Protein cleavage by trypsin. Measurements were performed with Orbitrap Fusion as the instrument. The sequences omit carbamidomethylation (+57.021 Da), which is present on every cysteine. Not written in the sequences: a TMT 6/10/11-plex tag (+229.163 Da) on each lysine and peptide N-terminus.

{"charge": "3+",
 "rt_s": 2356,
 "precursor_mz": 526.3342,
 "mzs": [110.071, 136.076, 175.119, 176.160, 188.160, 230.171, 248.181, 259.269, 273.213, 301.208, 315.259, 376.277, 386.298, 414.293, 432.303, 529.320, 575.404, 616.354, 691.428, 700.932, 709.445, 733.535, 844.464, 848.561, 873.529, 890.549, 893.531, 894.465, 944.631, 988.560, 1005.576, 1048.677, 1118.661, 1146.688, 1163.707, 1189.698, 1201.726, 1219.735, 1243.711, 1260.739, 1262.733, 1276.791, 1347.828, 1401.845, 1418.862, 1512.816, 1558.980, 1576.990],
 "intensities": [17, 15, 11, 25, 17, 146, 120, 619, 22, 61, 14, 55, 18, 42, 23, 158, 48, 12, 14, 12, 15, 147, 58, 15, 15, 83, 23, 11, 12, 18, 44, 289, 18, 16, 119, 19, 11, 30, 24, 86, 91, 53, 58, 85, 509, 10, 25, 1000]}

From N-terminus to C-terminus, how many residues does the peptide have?
Peptide length = 8 residues.

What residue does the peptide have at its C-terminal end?
Lysine, symbol K.

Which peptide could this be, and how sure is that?
AIDSLDKK
Certainty: secure, 99%

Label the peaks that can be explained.
mz,ion
230.171,cleaved tag
273.213,a1
301.208,b1
376.277,y1
386.298,a2
414.293,b2
529.320,b3
616.354,b4
733.535,y2
844.464,b6
848.561,y3
1048.677,y5
1146.688,y6-NH3
1163.707,y6
1201.726,b7
1276.791,y7
1576.990,prec